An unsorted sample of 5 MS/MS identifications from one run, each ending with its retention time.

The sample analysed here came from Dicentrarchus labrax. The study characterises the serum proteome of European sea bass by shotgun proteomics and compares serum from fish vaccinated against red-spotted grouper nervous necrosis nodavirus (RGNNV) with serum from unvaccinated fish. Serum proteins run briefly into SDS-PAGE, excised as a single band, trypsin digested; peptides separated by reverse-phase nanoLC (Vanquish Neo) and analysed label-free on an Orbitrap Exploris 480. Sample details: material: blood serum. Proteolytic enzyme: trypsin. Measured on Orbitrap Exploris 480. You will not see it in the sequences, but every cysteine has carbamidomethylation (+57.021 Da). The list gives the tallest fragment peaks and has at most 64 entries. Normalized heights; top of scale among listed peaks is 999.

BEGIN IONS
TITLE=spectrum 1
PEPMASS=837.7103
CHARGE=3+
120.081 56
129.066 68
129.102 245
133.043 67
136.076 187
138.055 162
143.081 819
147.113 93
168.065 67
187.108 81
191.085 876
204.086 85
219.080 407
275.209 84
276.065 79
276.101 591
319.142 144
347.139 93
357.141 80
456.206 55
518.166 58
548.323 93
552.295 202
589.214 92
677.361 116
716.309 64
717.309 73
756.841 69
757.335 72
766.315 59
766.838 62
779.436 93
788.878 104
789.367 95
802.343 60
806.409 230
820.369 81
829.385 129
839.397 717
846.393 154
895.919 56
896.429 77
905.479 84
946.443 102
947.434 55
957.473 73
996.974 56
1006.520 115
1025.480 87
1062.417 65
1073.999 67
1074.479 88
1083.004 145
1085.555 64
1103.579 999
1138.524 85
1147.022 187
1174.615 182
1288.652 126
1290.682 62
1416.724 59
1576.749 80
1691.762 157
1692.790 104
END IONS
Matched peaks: y1 +K 147.113 | y2 +K 275.209 | y4 +CL 548.323 | y5 +E 677.361 | y6 +E 806.409 | y7 +V 905.479 | y8 +T 1006.520 | y9 +P 1103.579 | y9²⁺ 552.295 | y10 +A 1174.615 | y11 +N 1288.652 | y12 +Q 1416.724 | y13 +C 1576.749 | y13²⁺ 788.878 | y14 +D 1691.762 | y14²⁺ 846.393 | y15²⁺ +V 895.919 | y16²⁺ +T 946.443 | y17²⁺ +T 996.974 | y18²⁺ +G 1025.480 | y19²⁺ +D 1083.004 | y21²⁺ +GA 1147.022 | b2 +SM 219.080 | b3 +G 276.101 | b4 +A 347.139 | y1-H2O 129.102 | y9-H2O 1085.555 | y19-H2O²⁺ 1073.999 | y19-NH3²⁺ 1074.479 | y21-NH3²⁺ 1138.524 | b9-H2O 802.343 | a2 191.085 | a4 319.142 | GA internal 129.066 | DC internal 276.065 | DCQN internal 518.166 | Imm-C(cam) 133.043
Best match: SMGADGTTVDCQNAPTVEECLKK (confidence 0.99)
Elution time: 43.8 minutes

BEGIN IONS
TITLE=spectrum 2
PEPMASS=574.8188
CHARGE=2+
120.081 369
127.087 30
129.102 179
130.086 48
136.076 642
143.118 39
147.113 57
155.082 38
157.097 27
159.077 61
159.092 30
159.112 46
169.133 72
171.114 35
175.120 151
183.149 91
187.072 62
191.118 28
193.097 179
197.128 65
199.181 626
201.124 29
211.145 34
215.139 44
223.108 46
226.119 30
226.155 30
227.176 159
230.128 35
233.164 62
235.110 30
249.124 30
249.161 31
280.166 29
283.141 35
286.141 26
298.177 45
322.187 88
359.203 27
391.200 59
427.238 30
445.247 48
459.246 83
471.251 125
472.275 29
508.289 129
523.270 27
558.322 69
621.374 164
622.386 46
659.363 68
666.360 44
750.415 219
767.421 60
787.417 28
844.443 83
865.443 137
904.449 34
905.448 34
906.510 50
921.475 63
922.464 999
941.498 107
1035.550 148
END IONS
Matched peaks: y1 +R 175.120 | y4 +GYL 508.289 | y5 +L 621.374 | y6 +E 750.415 | y7 +N(deam) 865.443 | y8 +G 922.464 | y9 +L 1035.550 | b2 +LL 227.176 | y8-H2O 904.449 | a2 199.181 | LG-CO internal 143.118 | LG internal 171.114 | LGN(deam) internal 286.141 | Imm-Y 136.076 | y8-H2O+i 905.448
Best match: LLGN(deam)ELGYLR (confidence 0.99)
Elution time: 74.2 minutes

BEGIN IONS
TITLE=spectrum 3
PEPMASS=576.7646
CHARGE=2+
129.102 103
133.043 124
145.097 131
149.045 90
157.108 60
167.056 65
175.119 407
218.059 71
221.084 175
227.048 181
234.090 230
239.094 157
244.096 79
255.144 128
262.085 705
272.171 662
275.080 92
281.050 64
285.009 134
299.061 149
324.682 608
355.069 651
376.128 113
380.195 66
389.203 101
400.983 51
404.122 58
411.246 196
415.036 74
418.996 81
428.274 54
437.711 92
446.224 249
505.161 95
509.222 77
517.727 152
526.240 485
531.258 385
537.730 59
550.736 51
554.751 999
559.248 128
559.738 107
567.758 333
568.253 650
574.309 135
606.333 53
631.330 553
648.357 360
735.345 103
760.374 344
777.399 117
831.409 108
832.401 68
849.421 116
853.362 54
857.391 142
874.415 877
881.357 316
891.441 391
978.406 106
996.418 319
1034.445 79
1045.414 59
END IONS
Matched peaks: y1 +R 175.119 | y2 +P 272.171 | y3 +R 428.274 | y5 +GY 648.357 | y5²⁺ 324.682 | y6 +E 777.399 | y6²⁺ 389.203 | y7 +N 891.441 | y7²⁺ 446.224 | y8²⁺ +C 526.240 | b2 +TC 262.085 | b3 +N 376.128 | b7 881.357 | b8 +P 978.406 | y1-H2O 157.108 | y2-NH3 255.144 | y3-NH3 411.246 | y4-NH3 574.309 | y5-NH3 631.330 | y6-NH3 760.374 | y6-H2O²⁺ 380.195 | y7-NH3 874.415 | y7-NH3²⁺ 437.711 | y8-NH3 1034.445 | y8-NH3²⁺ 517.727 | a2 234.090 | a7 853.362 | parent-H2O²⁺ 567.758 | parent-NH3²⁺ 568.253 | CN internal 275.080 | CNE internal 404.122 | Imm-C(cam) 133.043
Best match: TCNEGYRPR (confidence 0.99)
Elution time: 26.7 minutes

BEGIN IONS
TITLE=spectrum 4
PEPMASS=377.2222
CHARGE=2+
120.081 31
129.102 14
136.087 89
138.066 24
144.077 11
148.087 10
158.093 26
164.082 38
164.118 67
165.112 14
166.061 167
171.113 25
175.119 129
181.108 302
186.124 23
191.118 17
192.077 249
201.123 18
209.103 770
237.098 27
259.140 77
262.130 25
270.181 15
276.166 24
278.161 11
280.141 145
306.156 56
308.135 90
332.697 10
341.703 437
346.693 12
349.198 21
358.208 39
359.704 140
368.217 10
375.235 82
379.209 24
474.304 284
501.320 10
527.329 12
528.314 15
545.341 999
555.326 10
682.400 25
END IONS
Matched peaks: y1 +R 175.119 | y2 +T 276.166 | y3 +V 375.235 | y4 +V 474.304 | y5 +A 545.341 | y6 +H 682.400 | y6²⁺ 341.703 | b2 +AH 209.103 | b3 +A 280.141 | b4 +V 379.209 | y1-NH3 158.093 | y2-NH3 259.140 | y3-NH3 358.208 | y5-H2O 527.329 | y5-NH3 528.314 | y6-H2O²⁺ 332.697 | b3-H2O 262.130 | a2 181.108 | parent-H2O²⁺ 368.217 | AV internal 171.113 | VT internal 201.123 | AVV internal 270.181
Best match: AHAVVTR (confidence 0.99)
Elution time: 16.4 minutes

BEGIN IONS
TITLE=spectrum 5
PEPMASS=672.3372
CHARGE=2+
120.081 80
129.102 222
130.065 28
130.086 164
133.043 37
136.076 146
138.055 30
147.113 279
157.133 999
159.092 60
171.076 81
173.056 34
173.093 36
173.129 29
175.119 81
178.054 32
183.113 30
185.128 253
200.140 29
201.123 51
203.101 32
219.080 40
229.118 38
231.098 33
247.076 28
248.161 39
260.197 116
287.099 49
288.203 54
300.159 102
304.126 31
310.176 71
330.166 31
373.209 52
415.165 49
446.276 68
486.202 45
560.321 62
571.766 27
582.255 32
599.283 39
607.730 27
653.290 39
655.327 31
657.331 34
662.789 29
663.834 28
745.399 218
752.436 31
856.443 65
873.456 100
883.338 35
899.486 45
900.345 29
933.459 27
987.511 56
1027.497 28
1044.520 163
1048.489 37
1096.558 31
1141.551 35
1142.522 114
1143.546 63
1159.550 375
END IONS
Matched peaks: y1 +K 147.113 | y2 +I 260.197 | y3 +W 446.276 | y4 +N 560.321 | y6 +AN 745.399 | y6²⁺ 373.209 | y7 +Q 873.456 | y8 +N 987.511 | y9 +G 1044.520 | y10 +D 1159.550 | b2 +AI 185.128 | b3 +D 300.159 | b6 +GNQ 599.283 | y1-H2O 129.102 | y1-NH3 130.086 | y5-NH3 657.331 | y7-NH3 856.443 | y9-NH3 1027.497 | y10-H2O 1141.551 | y10-NH3 1142.522 | y10-NH3²⁺ 571.766 | b6-NH3 582.255 | b7-NH3 653.290 | a2 157.133 | parent-NH3²⁺ 663.834 | DG internal 173.056 | ID-CO internal 201.123 | ID internal 229.118 | DGN internal 287.099 | Imm-W 159.092
Best match: AIDGNQANNWIK (confidence 0.99)
Elution time: 44.6 minutes